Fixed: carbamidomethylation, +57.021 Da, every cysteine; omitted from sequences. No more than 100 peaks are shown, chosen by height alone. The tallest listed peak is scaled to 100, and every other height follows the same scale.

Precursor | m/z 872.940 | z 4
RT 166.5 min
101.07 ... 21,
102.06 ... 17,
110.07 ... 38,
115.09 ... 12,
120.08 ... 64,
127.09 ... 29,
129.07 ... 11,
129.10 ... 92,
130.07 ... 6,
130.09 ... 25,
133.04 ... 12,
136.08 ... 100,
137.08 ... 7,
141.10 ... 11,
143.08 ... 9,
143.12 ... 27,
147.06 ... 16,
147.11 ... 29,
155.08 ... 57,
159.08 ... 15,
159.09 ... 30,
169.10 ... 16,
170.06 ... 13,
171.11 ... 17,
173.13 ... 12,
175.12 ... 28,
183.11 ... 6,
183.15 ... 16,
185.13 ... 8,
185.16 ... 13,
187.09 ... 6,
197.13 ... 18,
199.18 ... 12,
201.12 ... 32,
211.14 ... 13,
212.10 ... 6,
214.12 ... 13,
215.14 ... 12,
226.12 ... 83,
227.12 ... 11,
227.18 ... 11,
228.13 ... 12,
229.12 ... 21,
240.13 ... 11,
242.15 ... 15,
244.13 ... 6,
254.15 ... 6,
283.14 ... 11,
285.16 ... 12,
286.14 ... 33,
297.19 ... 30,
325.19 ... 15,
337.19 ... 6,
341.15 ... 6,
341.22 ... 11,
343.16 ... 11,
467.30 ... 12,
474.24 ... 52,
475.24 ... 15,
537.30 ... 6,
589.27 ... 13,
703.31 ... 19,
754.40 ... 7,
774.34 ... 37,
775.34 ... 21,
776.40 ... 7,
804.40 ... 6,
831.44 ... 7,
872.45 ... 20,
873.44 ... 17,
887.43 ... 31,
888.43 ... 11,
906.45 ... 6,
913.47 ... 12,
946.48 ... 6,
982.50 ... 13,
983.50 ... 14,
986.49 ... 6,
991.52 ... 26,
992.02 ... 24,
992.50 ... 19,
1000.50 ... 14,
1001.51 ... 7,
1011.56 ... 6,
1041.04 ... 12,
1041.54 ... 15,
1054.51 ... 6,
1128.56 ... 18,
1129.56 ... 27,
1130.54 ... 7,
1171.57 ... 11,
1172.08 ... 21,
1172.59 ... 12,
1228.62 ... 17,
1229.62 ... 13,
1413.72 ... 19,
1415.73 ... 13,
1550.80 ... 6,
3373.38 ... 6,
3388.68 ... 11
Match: [Carbamyl]-IAIGIDLGTTYSCVGVFQHGKVEIIANDQGNR
How sure: 0.90
Runners-up: n/a
Modified residues: carbamylation on the N-terminus | Formula: C151H242N44O49S | Monoisotopic mass: 3487.7518 Da | Intensity explained: 56% | From protein: Heat shock 70 kDa protein 1-like (HSPA1L, P34931) | Neutral mass: 3487.731 Da
Peak labels:
ion	m/z
Imm-Q	101.07
Imm-E	102.06
Imm-H	110.07
Imm-F	120.08
a1	129.10
Imm-C(cam)	133.04
Imm-Y	136.08
Imm-Y isotope	137.08
int. IG-CO	143.12
int. GT	159.08
int. IG	171.11
y1	175.12
int. AI	185.13
int. II-CO	199.18
int. ID-CO	201.12
int. II	227.18
b2	228.13
int. ID	229.12
int. AIG	242.15
y5-H2O++	286.14
b3	341.22
y4	474.24
y4 isotope	475.24
y5	589.27
y6	703.31
b21+++	754.40
y7	774.34
y8	887.43
y8 isotope	888.43
y16++	913.47
y9-H2O	982.50
y9-NH3	983.50
y18++	991.52
y18++ isotope	992.02
y9	1000.50
y9 isotope	1001.51
y19++	1041.04
y19++ isotope	1041.54
y10	1129.56
b22-NH3++	1172.08
b22-NH3++ isotope	1172.59
y11	1228.62
y11 isotope	1229.62
y13	1413.72
y14	1550.80

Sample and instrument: Material from Homo sapiens was analysed. Breast tumor biopsy proteomes were interpreted against reference proteome profiles of primary mammary fibroblasts (quiescent, TGFβ- or IL-1β-treated) and of a breast carcinoma cell line. This dataset holds the reference profile of untreated ZR-75-1 breast cancer cells, cytoplasmic fraction, analysed by label-free shotgun proteomics. Cultured ZR-75-1 cells fractionated into cytoplasmic fraction, proteins digested with trypsin, label-free LC-MS/MS on a Q Exactive; duplicate injections per sample. The sample: strain: ZR-75-1; material: cultured breast cancer cells; health: breast carcinoma cell line; method: label-free LC-MS/MS, Q Exactive. The fragmentation method was HCD.